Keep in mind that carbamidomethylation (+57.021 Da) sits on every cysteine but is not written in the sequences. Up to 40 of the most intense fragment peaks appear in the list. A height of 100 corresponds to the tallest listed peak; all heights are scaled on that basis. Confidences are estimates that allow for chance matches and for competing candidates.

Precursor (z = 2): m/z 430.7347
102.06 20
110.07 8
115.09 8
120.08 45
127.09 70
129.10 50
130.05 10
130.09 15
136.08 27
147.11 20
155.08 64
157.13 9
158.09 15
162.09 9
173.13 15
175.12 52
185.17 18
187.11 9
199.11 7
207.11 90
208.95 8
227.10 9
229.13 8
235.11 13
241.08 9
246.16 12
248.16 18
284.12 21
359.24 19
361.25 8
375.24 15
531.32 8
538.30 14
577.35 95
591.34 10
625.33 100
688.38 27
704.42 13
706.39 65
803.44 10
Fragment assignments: Imm-E at 102.06 | Imm-F at 120.08 | a2 at 127.09 | b2 at 155.08 | y1-17 at 158.09 | y1 at 175.12 | int PE-28 at 199.11 | int PE at 227.10 | y2-17 at 229.13 | y2 at 246.16 | b3 at 284.12 | y3 at 359.24 | y5 at 577.35 | y6-18 at 688.38 | y6 at 706.39 | y7 at 803.44
Match: GPEFAIAR
Confidence: almost certain, 99%
Other contenders: -
PTMs: none; Calculated mass: 859.4552 Da; Error: -0.4 ppm; Explained intensity: 52%; Backbone bonds with an ion: 6 of 7; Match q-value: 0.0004; Measured neutral mass: 859.455 Da; Order taken from the database: F4-A5

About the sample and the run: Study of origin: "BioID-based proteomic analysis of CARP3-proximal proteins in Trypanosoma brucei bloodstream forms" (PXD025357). Taxonomy: Trypanosoma brucei. Experimental condition: material: cells; time: bloodstream form. Digestion: trypsin. The peptides were measured on Q Exactive. The software merged each recognised isotope cluster into one peak at charge 1.